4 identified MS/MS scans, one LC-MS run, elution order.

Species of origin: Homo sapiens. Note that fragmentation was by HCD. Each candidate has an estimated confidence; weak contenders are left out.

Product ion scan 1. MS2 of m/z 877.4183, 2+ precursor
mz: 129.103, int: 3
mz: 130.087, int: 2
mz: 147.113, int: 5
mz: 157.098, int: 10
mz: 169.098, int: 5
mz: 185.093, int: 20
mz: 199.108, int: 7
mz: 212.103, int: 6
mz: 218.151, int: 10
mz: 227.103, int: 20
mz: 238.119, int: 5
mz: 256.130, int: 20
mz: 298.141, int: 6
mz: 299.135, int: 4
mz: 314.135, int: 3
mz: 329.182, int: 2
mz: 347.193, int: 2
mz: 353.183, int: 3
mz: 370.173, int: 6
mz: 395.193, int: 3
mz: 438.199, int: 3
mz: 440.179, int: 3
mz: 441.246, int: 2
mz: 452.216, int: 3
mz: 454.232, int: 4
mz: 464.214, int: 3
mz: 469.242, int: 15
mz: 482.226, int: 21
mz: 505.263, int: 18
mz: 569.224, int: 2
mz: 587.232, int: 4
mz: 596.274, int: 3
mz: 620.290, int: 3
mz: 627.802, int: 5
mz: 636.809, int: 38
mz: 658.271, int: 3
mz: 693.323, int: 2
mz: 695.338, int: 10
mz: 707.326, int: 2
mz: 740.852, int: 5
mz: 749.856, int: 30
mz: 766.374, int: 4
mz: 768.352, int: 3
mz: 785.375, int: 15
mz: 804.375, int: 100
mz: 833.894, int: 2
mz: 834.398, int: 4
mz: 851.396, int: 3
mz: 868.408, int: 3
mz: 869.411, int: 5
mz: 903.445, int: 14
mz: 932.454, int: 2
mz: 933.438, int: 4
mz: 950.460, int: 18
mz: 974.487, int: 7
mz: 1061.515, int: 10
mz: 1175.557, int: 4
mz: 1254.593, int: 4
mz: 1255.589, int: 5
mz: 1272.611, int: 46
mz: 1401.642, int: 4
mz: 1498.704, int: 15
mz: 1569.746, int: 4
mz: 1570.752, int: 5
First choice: SPAPEPNSAVPSDGTEAK 99%
Assigned peaks:
mz: 129.103, int: 3 y1-H2O
mz: 130.087, int: 2 y1-NH3
mz: 147.113, int: 5 y1
mz: 157.098, int: 10 a2
mz: 169.098, int: 5 internal-PA
mz: 185.093, int: 20 b2
mz: 199.108, int: 7 internal-PE-CO
mz: 212.103, int: 6 internal-PN
mz: 218.151, int: 10 y2
mz: 227.103, int: 20 internal-PE
mz: 238.119, int: 5 b3-H2O
mz: 256.130, int: 20 b3
mz: 298.141, int: 6 internal-APE
mz: 299.135, int: 4 internal-PNS
mz: 314.135, int: 3 ?
mz: 329.182, int: 2 y3-H2O
mz: 347.193, int: 2 y3
mz: 353.183, int: 3 b4
mz: 370.173, int: 6 internal-PNSA
mz: 395.193, int: 3 internal-PAPE
mz: 438.199, int: 3 internal-PEPN
mz: 440.179, int: 3 ?
mz: 441.246, int: 2 ?
mz: 452.216, int: 3 ?
mz: 454.232, int: 4 a5
mz: 464.214, int: 3 b5-H2O
mz: 469.242, int: 15 internal-PNSAV
mz: 482.226, int: 21 b5
mz: 505.263, int: 18 y5
mz: 569.224, int: 2 ?
mz: 587.232, int: 4 internal-PSDGTE
mz: 596.274, int: 3 ?
mz: 620.290, int: 3 y6
mz: 627.802, int: 5 y13-H2O 2+
mz: 636.809, int: 38 y13 2+
mz: 658.271, int: 3 ?
mz: 693.323, int: 2 b7
mz: 695.338, int: 10 ?
mz: 707.326, int: 2 y7
mz: 740.852, int: 5 y15-H2O 2+
mz: 749.856, int: 30 y15 2+
mz: 766.374, int: 4 ?
mz: 768.352, int: 3 ?
mz: 785.375, int: 15 y16 2+
mz: 804.375, int: 100 y8
mz: 833.894, int: 2 y17 2+
mz: 834.398, int: 4 ?
mz: 851.396, int: 3 b9
mz: 868.408, int: 3 precursor-H2O 2+
mz: 869.411, int: 5 ?
mz: 903.445, int: 14 y9
mz: 932.454, int: 2 b10-H2O
mz: 933.438, int: 4 b10-NH3
mz: 950.460, int: 18 b10
mz: 974.487, int: 7 y10
mz: 1061.515, int: 10 y11
mz: 1175.557, int: 4 y12
mz: 1254.593, int: 4 y13-H2O
mz: 1255.589, int: 5 y13-NH3
mz: 1272.611, int: 46 y13
mz: 1401.642, int: 4 y14
mz: 1498.704, int: 15 y15
mz: 1569.746, int: 4 y16
mz: 1570.752, int: 5 y16 M+1

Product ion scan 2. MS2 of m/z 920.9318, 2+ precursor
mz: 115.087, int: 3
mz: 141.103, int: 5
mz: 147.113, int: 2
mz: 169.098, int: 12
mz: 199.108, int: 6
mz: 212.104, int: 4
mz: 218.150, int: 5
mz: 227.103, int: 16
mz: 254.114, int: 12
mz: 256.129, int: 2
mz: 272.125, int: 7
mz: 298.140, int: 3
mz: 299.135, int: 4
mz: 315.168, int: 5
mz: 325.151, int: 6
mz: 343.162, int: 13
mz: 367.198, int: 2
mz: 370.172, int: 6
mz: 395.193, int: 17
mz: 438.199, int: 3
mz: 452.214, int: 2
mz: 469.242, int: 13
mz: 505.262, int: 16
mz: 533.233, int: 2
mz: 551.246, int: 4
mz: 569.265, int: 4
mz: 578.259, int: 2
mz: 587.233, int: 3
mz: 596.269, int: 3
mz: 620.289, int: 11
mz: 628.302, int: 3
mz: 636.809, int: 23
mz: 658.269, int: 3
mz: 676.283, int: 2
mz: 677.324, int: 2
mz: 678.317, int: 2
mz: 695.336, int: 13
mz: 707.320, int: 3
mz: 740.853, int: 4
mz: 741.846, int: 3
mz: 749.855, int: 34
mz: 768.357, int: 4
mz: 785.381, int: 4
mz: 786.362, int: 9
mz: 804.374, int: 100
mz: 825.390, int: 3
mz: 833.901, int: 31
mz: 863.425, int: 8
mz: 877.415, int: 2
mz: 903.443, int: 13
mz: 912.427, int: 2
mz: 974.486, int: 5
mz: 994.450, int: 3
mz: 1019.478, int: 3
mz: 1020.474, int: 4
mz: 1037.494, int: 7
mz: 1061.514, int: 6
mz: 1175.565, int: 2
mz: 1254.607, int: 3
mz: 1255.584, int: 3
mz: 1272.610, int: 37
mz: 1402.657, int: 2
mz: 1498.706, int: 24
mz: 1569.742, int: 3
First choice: SSPAPEPNSAVPSDGTEAK 99%
Assigned peaks:
mz: 115.087, int: 3 ?
mz: 141.103, int: 5 internal-PA-CO
mz: 147.113, int: 2 y1
mz: 169.098, int: 12 internal-PA
mz: 199.108, int: 6 internal-PE-CO
mz: 212.104, int: 4 internal-PN
mz: 218.150, int: 5 y2
mz: 227.103, int: 16 internal-PE
mz: 254.114, int: 12 b3-H2O
mz: 256.129, int: 2 internal-SPA
mz: 272.125, int: 7 b3
mz: 298.140, int: 3 internal-APE
mz: 299.135, int: 4 internal-PNS
mz: 315.168, int: 5 a4
mz: 325.151, int: 6 b4-H2O
mz: 343.162, int: 13 b4
mz: 367.198, int: 2 ?
mz: 370.172, int: 6 internal-PNSA
mz: 395.193, int: 17 internal-PAPE
mz: 438.199, int: 3 internal-PEPN
mz: 452.214, int: 2 ?
mz: 469.242, int: 13 internal-PNSAV
mz: 505.262, int: 16 y5
mz: 533.233, int: 2 ?
mz: 551.246, int: 4 b6-H2O
mz: 569.265, int: 4 ?
mz: 578.259, int: 2 ?
mz: 587.233, int: 3 internal-PSDGTE
mz: 596.269, int: 3 internal-PEPNSA
mz: 620.289, int: 11 y6
mz: 628.302, int: 3 ?
mz: 636.809, int: 23 y13 2+
mz: 658.269, int: 3 ?
mz: 676.283, int: 2 ?
mz: 677.324, int: 2 ?
mz: 678.317, int: 2 ?
mz: 695.336, int: 13 ?
mz: 707.320, int: 3 y7
mz: 740.853, int: 4 y15-H2O 2+
mz: 741.846, int: 3 ?
mz: 749.855, int: 34 y15 2+
mz: 768.357, int: 4 ?
mz: 785.381, int: 4 y16 2+
mz: 786.362, int: 9 y8-H2O
mz: 804.374, int: 100 y8
mz: 825.390, int: 3 y17-NH3 2+
mz: 833.901, int: 31 y17 2+
mz: 863.425, int: 8 ?
mz: 877.415, int: 2 y18 2+
mz: 903.443, int: 13 y9
mz: 912.427, int: 2 precursor-NH3 2+
mz: 974.486, int: 5 y10
mz: 994.450, int: 3 ?
mz: 1019.478, int: 3 b11-H2O
mz: 1020.474, int: 4 b11-NH3
mz: 1037.494, int: 7 b11
mz: 1061.514, int: 6 y11
mz: 1175.565, int: 2 y12
mz: 1254.607, int: 3 y13-H2O
mz: 1255.584, int: 3 y13-NH3
mz: 1272.610, int: 37 y13
mz: 1402.657, int: 2 ?
mz: 1498.706, int: 24 y15
mz: 1569.742, int: 3 y16

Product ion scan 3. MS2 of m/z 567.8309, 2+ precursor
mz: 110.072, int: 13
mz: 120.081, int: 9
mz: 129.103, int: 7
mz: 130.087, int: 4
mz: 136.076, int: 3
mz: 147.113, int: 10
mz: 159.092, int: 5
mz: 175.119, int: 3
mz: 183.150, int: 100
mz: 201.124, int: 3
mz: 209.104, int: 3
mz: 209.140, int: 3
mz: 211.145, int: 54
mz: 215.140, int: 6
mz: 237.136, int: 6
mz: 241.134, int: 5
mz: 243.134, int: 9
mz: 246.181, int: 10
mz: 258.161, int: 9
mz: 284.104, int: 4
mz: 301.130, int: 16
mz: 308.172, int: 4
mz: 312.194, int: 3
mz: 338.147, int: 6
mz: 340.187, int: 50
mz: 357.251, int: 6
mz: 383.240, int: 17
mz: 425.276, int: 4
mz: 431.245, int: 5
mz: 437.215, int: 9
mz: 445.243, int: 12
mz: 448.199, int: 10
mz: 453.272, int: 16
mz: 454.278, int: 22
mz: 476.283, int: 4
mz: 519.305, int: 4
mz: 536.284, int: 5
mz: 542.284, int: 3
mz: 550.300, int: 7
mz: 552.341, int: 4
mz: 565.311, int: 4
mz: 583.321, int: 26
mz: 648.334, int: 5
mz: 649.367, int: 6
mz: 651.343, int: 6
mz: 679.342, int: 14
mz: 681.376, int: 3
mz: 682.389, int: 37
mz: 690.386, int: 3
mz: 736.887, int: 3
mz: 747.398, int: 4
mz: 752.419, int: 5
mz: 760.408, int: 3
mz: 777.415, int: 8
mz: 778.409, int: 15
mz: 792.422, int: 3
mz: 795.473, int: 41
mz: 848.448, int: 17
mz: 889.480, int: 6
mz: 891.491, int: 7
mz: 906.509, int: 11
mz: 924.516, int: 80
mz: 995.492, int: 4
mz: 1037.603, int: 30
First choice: PLELVEAHVK 99%
Assigned peaks:
mz: 110.072, int: 13 imm(H)
mz: 120.081, int: 9 ?
mz: 129.103, int: 7 y1-H2O
mz: 130.087, int: 4 y1-NH3
mz: 136.076, int: 3 ?
mz: 147.113, int: 10 y1
mz: 159.092, int: 5 ?
mz: 175.119, int: 3 ?
mz: 183.150, int: 100 a2
mz: 201.124, int: 3 ?
mz: 209.104, int: 3 internal-AH
mz: 209.140, int: 3 internal-HV-CO
mz: 211.145, int: 54 b2
mz: 215.140, int: 6 internal-LE-CO
mz: 237.136, int: 6 internal-HV
mz: 241.134, int: 5 ?
mz: 243.134, int: 9 internal-LE
mz: 246.181, int: 10 y2
mz: 258.161, int: 9 ?
mz: 284.104, int: 4 ?
mz: 301.130, int: 16 ?
mz: 308.172, int: 4 internal-AHV
mz: 312.194, int: 3 a3
mz: 338.147, int: 6 internal-EAH
mz: 340.187, int: 50 b3
mz: 357.251, int: 6 ?
mz: 383.240, int: 17 y3
mz: 425.276, int: 4 a4
mz: 431.245, int: 5 ?
mz: 437.215, int: 9 internal-VEAH
mz: 445.243, int: 12 b8 2+
mz: 448.199, int: 10 ?
mz: 453.272, int: 16 b4
mz: 454.278, int: 22 y4
mz: 476.283, int: 4 ?
mz: 519.305, int: 4 y9 2+
mz: 536.284, int: 5 ?
mz: 542.284, int: 3 ?
mz: 550.300, int: 7 ?
mz: 552.341, int: 4 b5
mz: 565.311, int: 4 y5-H2O
mz: 583.321, int: 26 y5
mz: 648.334, int: 5 ?
mz: 649.367, int: 6 ?
mz: 651.343, int: 6 ?
mz: 679.342, int: 14 ?
mz: 681.376, int: 3 ?
mz: 682.389, int: 37 y6
mz: 690.386, int: 3 ?
mz: 736.887, int: 3 ?
mz: 747.398, int: 4 ?
mz: 752.419, int: 5 b7
mz: 760.408, int: 3 ?
mz: 777.415, int: 8 ?
mz: 778.409, int: 15 ?
mz: 792.422, int: 3 ?
mz: 795.473, int: 41 y7
mz: 848.448, int: 17 ?
mz: 889.480, int: 6 b8
mz: 891.491, int: 7 ?
mz: 906.509, int: 11 y8-H2O
mz: 924.516, int: 80 y8
mz: 995.492, int: 4 ?
mz: 1037.603, int: 30 y9

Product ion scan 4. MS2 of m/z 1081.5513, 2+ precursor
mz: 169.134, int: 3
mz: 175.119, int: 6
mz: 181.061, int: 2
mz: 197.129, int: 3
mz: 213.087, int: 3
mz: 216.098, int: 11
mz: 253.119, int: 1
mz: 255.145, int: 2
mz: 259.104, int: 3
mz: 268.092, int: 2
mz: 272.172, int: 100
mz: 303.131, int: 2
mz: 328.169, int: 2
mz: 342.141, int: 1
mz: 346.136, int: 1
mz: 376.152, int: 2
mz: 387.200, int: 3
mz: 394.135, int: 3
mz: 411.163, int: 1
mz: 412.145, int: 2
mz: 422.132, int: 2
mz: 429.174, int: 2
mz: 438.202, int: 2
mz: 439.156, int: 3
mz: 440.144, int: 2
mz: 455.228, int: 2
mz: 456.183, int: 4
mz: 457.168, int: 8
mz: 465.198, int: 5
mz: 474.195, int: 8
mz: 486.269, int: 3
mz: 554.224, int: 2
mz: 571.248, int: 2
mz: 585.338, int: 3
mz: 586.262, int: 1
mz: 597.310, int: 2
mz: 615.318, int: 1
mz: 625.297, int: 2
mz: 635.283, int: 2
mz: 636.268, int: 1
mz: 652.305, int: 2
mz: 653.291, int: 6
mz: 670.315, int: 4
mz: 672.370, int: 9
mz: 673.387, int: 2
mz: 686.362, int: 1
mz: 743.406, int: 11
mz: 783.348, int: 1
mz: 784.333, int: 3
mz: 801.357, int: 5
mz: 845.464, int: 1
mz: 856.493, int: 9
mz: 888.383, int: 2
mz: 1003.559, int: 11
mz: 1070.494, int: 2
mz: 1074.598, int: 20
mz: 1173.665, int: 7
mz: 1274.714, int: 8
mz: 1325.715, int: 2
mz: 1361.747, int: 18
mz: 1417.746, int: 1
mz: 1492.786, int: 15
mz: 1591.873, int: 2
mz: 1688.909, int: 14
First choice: SQSGNPVMSTVAFLASVVDPR 99%
Assigned peaks:
mz: 169.134, int: 3 internal-PV-CO
mz: 175.119, int: 6 y1
mz: 181.061, int: 2 ?
mz: 197.129, int: 3 internal-PV
mz: 213.087, int: 3 internal-DP
mz: 216.098, int: 11 b2
mz: 253.119, int: 1 ?
mz: 255.145, int: 2 y2-NH3
mz: 259.104, int: 3 internal-SGN
mz: 268.092, int: 2 ?
mz: 272.172, int: 100 y2
mz: 303.131, int: 2 b3
mz: 328.169, int: 2 internal-PVM
mz: 342.141, int: 1 b4-H2O
mz: 346.136, int: 1 ?
mz: 376.152, int: 2 ?
mz: 387.200, int: 3 y3
mz: 394.135, int: 3 ?
mz: 411.163, int: 1 ?
mz: 412.145, int: 2 ?
mz: 422.132, int: 2 ?
mz: 429.174, int: 2 ?
mz: 438.202, int: 2 ?
mz: 439.156, int: 3 ?
mz: 440.144, int: 2 ?
mz: 455.228, int: 2 ?
mz: 456.183, int: 4 b5-H2O
mz: 457.168, int: 8 b5-NH3
mz: 465.198, int: 5 ?
mz: 474.195, int: 8 b5
mz: 486.269, int: 3 y4
mz: 554.224, int: 2 b6-NH3
mz: 571.248, int: 2 b6
mz: 585.338, int: 3 y5
mz: 586.262, int: 1 ?
mz: 597.310, int: 2 ?
mz: 615.318, int: 1 internal-PVMSTV
mz: 625.297, int: 2 ?
mz: 635.283, int: 2 ?
mz: 636.268, int: 1 ?
mz: 652.305, int: 2 b7-H2O
mz: 653.291, int: 6 b7-NH3
mz: 670.315, int: 4 b7
mz: 672.370, int: 9 y6
mz: 673.387, int: 2 ?
mz: 686.362, int: 1 ?
mz: 743.406, int: 11 y7
mz: 783.348, int: 1 b8-H2O
mz: 784.333, int: 3 b8-NH3
mz: 801.357, int: 5 b8
mz: 845.464, int: 1 ?
mz: 856.493, int: 9 y8
mz: 888.383, int: 2 b9
mz: 1003.559, int: 11 y9
mz: 1070.494, int: 2 b11-H2O
mz: 1074.598, int: 20 y10
mz: 1173.665, int: 7 y11
mz: 1274.714, int: 8 y12
mz: 1325.715, int: 2 ?
mz: 1361.747, int: 18 y13
mz: 1417.746, int: 1 ?
mz: 1492.786, int: 15 y14
mz: 1591.873, int: 2 ?
mz: 1688.909, int: 14 y16